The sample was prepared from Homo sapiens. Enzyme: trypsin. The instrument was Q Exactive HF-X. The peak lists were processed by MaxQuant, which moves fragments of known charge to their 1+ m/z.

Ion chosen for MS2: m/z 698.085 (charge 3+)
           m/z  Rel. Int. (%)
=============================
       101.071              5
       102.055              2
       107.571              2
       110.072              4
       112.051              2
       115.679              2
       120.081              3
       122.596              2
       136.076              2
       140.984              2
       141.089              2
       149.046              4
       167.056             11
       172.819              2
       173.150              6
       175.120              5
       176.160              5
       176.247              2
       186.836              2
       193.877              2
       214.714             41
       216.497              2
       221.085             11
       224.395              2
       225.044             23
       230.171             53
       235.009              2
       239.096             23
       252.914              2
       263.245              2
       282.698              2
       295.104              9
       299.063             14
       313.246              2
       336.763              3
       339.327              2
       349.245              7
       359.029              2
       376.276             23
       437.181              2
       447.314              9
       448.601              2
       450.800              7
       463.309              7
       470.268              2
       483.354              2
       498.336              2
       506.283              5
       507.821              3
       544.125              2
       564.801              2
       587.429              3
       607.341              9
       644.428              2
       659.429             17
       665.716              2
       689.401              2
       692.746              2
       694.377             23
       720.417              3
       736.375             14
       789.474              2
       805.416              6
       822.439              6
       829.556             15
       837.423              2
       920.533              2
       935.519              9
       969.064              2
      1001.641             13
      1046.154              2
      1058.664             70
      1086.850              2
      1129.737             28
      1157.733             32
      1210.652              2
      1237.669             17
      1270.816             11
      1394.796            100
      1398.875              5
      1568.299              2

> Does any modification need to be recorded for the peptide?
Yes, the peptide carries a TMT 6/10/11-plex tag on the N-terminus, a TMT 6/10/11-plex tag on K1, carbamidomethylation on C11 and a TMT 6/10/11-plex tag on K13.

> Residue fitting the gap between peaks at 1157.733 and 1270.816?
Spacing 113.083 -> leucine or isoleucine (L/I), residue mass 113.084.

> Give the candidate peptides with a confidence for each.
(tmt)-K(tmt)IEATGVIQSC(cam)AK(tmt), 99%

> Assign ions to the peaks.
{"101.071": "imm Q", "102.055": "imm E", "230.171": "tag ion", "376.276": "y1", "447.314": "y2", "450.800": "b4^2", "587.429": "b1", "607.341": "y3", "694.377": "y4", "805.416": "y5-NH3", "822.439": "y5", "829.556": "b3", "935.519": "y6", "1001.641": "b5", "1058.664": "b6", "1129.737": "a7", "1157.733": "b7", "1270.816": "b8", "1398.875": "b9"}

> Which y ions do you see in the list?
y1, y2, y3, y4, y5 and y6.

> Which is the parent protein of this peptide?
Pericentriolar material 1 protein (PCM1, Q15154), residues 1707 to 1719.

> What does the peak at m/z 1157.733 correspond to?
The identity of the m/z 1157.733 peak is b7: the first 7 residues (KIEATGV), charge 1+.